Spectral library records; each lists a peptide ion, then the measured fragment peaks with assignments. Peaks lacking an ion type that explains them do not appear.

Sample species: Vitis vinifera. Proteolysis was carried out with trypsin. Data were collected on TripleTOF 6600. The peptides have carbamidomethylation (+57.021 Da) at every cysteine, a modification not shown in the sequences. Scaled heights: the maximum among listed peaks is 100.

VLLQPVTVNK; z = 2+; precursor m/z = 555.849
657.39 (100) y6; 213.16 (67) b2; 185.16 (58) a2; 898.53 (26) y8
242.15 (26) internal-LQ; 461.27 (15) y4; 326.24 (13) b3; 785.45 (12) y7
261.15 (11) y2; 101.07 (10) Imm-Q; 298.17 (7) internal-PVT; 360.22 (6) y3
384.22 (5) y7-18^2; 355.23 (5) internal-LLQ; 280.16 (5) internal-PVT-18; 129.10 (4) y1-18
197.13 (4) internal-PV; 199.18 (4) internal-LL-28; 397.24 (4) internal-PVTV; 786.44 (4) y7 iso1
560.34 (3) y5; 169.13 (3) internal-PV-28; 227.18 (3) internal-LL; 329.20 (3) y6^2
1011.62 (3) y9; 640.37 (3) y6-17; 511.28 (3) internal-PVTVN; 639.38 (3) y6-18
147.11 (2) y1; 226.12 (2) internal-QP; 244.13 (2) y2-17
Conf.: 99%

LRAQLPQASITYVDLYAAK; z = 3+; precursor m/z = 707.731
582.37 (100) b5; 947.54 (26) b9-18; 201.12 (24) y2-17; 942.50 (24) y8
1043.55 (24) y9; 1044.55 (24) y9 iso1; 136.08 (18) Imm-Y; 452.24 (18) y4
680.35 (18) y6; 965.55 (18) b9; 400.22 (12) internal-QASI; 439.76 (12) b8^2
469.30 (12) b4; 554.38 (12) a5; 779.42 (12) y7; 218.15 (7) y2
289.20 (7) y3; 297.15 (7) internal-PQA
Conf.: 99%

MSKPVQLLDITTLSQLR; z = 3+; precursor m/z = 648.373
818.47 (100) y7; 717.44 (85) y6; 616.38 (76) y5; 175.12 (60) y1
503.29 (54) y4; 784.43 (53) b7; 1012.56 (48) b9; 718.43 (40) y6 iso1
931.56 (35) y8; 1046.58 (35) y9; 325.19 (27) internal-PVQ; 336.18 (18) b6^2
416.27 (18) y3; 666.37 (18) internal-PVQLLD; 671.35 (18) b6; 880.52 (18) b8-17
1047.60 (18) y9 iso1; 1159.65 (18) y10; 101.07 (10) Imm-Q; 197.13 (10) internal-PV
288.20 (10) y2; 506.78 (10) b9^2; 543.28 (10) b5; 551.36 (10) internal-PVQLL
604.84 (10) b11-18^2; 613.83 (10) b11^2; 756.43 (10) a7; 766.45 (10) b7-18
897.54 (10) b8
Conf.: 99%

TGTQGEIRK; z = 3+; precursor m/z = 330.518
324.52 (100) prec-18^3; 444.75 (91) y8^2; 416.24 (34) y7^2; 602.36 (29) y5
159.07 (22) b2; 435.74 (19) y8-18^2; 131.08 (14) a2; 357.21 (12) y6-17^2
141.07 (11) b2-18; 416.29 (10) y3; 603.36 (9) y5 iso1; 730.42 (9) y6
365.71 (8) y6^2; 356.71 (7) y6-18^2; 230.11 (6) internal-TQ; 413.22 (4) b8-18^2
301.68 (3) y5^2; 417.30 (3) y3 iso1; 545.32 (3) y4; 556.23 (3) b6-18
713.38 (3) y6-17; 208.65 (2) y3^2; 303.21 (2) y2; 584.35 (2) y5-18
147.11 (2) y1; 399.23 (2) internal-EIR; 427.19 (2) b5-18; 456.26 (2) internal-GEIR
Conf.: 99%

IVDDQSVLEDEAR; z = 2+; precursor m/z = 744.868
1276.58 (100) y11; 246.15 (36) y2; 375.20 (36) y3; 619.29 (36) y5
1277.56 (36) y11 iso1; 732.33 (4) y6; 1161.51 (4) y10
Conf.: 99%